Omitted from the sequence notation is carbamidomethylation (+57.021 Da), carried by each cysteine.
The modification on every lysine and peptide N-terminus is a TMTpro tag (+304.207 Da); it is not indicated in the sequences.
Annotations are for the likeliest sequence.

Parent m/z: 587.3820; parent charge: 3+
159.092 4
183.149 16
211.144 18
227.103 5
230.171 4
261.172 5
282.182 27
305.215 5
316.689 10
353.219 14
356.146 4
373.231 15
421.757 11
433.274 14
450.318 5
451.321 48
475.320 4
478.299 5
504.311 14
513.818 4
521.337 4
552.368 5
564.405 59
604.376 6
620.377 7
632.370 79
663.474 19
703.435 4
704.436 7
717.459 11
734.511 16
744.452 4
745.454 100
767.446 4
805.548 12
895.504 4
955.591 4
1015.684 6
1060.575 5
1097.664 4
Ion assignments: 451.321 [y1 +K], 564.405 [y2 +I], 663.474 [y3 +V], 734.511 [y4 +A], 805.548 [y5 +A], 1015.684 [y7 +PL], 433.274 [b1 +Q], 504.311 [b2 +A], 632.370 [b3 +Q], 745.454 [b4 +I], 955.591 [b6 +PL], 1097.664 [b8 +AA], 604.376 [a3], 717.459 [a4], 183.149 [internal IP-CO], 211.144 [internal IP], 282.182 [internal PLA], 353.219 [internal PLAA], 305.215 [cleaved tag]
Sequence: QAQIPLAAVIK (99%)
PTMs: only the fixed ones
Chemical formula: C69[13C]14H144N16[15N]4O20
Theoretical neutral mass: 1759.1217 Da
Precursor mass error: +1.4 ppm
Share of listed intensity explained: 80%
Bonds covered: 9 of 10
Protein: SEC24 homolog D, COPII coat complex component (Sec24d, Q6NXL1)
Precursor neutral mass: 1759.124 Da

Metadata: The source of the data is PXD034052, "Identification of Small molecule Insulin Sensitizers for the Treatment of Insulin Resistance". Organism of origin: Mus musculus. The study develops a luminescence-based high-throughput assay for GLUT4 translocation and identifies a small-molecule insulin sensitizer that acts through Unc119 proteins, independently of PPAR. Proteomics samples were TMTpro 16-plex labelled, pooled and fractionated, so each run holds a mix of conditions. Recorded for this sample: multiplex: pooled TMTpro-16plex channels of mixed experimental conditions. Proteins were subjected to digestion with trypsin. Mass spectrometer Orbitrap Eclipse, fragmentation HCD.